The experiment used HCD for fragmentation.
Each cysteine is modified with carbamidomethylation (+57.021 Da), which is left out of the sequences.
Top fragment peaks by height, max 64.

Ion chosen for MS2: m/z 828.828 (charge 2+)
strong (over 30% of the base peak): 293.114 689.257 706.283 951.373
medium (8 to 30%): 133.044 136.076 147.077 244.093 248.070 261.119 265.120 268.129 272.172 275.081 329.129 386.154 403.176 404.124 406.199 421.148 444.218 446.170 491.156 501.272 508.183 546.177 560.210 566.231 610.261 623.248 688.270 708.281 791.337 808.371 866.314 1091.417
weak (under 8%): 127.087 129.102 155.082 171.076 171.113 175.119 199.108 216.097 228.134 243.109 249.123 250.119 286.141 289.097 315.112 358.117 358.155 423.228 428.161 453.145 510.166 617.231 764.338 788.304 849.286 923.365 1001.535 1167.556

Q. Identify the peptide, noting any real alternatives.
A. YELCGPACPTSCNGA (prob. 99%)

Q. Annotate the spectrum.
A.
m/z 127.087: internal GP-CO
m/z 133.044: Imm-C(cam)
m/z 136.076: Imm-Y
m/z 147.077: y2
m/z 155.082: internal GP
m/z 171.113: internal PT-CO
m/z 199.108: internal PT
m/z 243.109: y3-H2O
m/z 244.093: y3-NH3
m/z 248.070: internal SC
m/z 261.119: y3
m/z 265.120: a2
m/z 268.129: internal PTS-H2O
m/z 275.081: internal CN
m/z 286.141: internal PTS
m/z 293.114: b2
m/z 315.112: internal CGP
m/z 329.129: internal PAC
m/z 404.124: y4-NH3
m/z 406.199: b3
m/z 421.148: y4
m/z 446.170: internal CPTS
m/z 491.156: y5-NH3
m/z 508.183: y5
m/z 560.210: internal PTSCN
m/z 566.231: b4
m/z 617.231: internal PTSCNG
m/z 623.248: b5
m/z 688.270: y7-H2O
m/z 689.257: y7-NH3
m/z 706.283: y7
m/z 791.337: b7
m/z 849.286: y8-NH3
m/z 866.314: y8
m/z 951.373: b8
m/z 1091.417: y11

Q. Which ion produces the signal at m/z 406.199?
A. m/z 406.199 represents b3, namely the first 3 residues (YEL), charge 1+.

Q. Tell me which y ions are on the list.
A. y2, y3, y4, y5, y7, y8 and y11.

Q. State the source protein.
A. IgGFc-binding protein (FCGBP, Q9Y6R7), residues 751 to 765.